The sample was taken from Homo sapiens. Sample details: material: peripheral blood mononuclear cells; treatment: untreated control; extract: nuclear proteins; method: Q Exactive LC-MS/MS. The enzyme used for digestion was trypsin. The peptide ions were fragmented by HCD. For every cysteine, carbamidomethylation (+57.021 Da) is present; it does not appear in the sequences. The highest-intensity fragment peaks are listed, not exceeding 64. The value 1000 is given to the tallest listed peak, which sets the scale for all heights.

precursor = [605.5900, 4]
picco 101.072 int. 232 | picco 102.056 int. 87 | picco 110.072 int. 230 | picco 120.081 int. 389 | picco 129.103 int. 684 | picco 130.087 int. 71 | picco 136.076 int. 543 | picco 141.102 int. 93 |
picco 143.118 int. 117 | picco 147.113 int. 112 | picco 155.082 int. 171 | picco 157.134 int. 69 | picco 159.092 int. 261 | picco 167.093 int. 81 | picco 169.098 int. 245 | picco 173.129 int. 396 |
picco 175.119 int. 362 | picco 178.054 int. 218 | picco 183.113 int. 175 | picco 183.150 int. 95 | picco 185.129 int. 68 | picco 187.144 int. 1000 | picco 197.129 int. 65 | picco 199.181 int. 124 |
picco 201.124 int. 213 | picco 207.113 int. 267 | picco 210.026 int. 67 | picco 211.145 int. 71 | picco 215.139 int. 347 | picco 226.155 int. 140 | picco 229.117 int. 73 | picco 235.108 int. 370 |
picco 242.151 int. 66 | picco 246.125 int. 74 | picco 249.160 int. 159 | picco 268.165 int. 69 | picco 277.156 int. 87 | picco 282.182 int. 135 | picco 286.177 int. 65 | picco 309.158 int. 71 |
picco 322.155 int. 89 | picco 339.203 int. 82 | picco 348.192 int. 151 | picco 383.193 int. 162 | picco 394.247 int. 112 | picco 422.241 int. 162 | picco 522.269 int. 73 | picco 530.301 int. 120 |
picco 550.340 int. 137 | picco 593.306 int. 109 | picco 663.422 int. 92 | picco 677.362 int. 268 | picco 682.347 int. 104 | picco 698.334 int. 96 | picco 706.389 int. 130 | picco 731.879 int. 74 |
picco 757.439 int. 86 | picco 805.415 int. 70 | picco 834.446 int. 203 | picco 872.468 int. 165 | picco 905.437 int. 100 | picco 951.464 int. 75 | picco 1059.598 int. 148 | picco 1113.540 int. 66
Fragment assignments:
101.072 imm(Q)
102.056 imm(E)
120.081 imm(F)
175.119 y(1)
522.269 y(4)
530.301 y(9)^2
550.340 b(6)
593.306 y(5)
663.422 b(7)
706.389 y(6)
834.446 y(7)
1059.598 y(9)
Putative IDs:
1. KLPPGGIPGIDLSDPKQLAEFAR (prob. 90%)
Modifications: none
Error: +1.6 ppm
Explained intensity: 19%
Order taken from the database: K1-G6, P8-D14, P15-K16, E20-A22